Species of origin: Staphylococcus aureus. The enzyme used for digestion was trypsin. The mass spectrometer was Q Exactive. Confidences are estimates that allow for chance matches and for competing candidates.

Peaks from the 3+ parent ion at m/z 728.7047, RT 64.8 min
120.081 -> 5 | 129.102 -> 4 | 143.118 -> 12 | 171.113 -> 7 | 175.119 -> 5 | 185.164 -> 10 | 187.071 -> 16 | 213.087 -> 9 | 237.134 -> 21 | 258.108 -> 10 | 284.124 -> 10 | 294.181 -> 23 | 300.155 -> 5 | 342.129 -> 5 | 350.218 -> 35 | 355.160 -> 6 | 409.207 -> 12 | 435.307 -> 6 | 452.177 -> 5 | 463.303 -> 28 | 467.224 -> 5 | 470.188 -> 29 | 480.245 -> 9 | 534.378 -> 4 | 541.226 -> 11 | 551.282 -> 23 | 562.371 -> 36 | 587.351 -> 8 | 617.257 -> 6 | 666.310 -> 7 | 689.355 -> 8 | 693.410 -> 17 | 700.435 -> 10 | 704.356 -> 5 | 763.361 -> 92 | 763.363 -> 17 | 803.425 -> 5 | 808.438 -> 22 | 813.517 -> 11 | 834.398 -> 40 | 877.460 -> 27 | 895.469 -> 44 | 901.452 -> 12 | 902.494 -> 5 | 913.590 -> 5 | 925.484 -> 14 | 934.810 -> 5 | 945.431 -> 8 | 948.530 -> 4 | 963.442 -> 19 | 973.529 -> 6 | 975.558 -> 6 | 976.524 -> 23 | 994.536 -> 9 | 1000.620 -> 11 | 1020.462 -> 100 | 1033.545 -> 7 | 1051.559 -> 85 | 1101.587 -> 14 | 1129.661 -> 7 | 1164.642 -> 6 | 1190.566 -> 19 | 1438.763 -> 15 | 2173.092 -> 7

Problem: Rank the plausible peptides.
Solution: VHLIVMDSVGIGEAPDAADFK (prob. 99%)

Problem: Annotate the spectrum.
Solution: F immonium (120.08), y1-18 (129.10), internal-GI-28 (143.12), internal-GI (171.11), internal-GE (187.07), internal-PD (213.09), b2 (237.13), internal-GEA (258.11), internal-APD (284.12), y2 (294.18), internal-IGE (300.16), b3 (350.22), internal-GEAP (355.16), y3 (409.21), a4 (435.31), b4 (463.30), internal-PDAAD (470.19), y4 (480.25), a5 (534.38), y5 (551.28), b5 (562.37), internal-PDAADF (617.26), y6 (666.31), b6 (693.41), y7 (763.36), b7 (808.44), y8 (834.40), b8-18 (877.46), b8 (895.47), y9-18 (945.43), y9 (963.44), b9-18 (976.52), b9 (994.54), y10 (1020.46), b10-18 (1033.55), b10 (1051.56), b11 (1164.64), y12 (1190.57)

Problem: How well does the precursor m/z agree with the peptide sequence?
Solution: The error is -0.5 ppm, given a calculated m/z of 728.7050.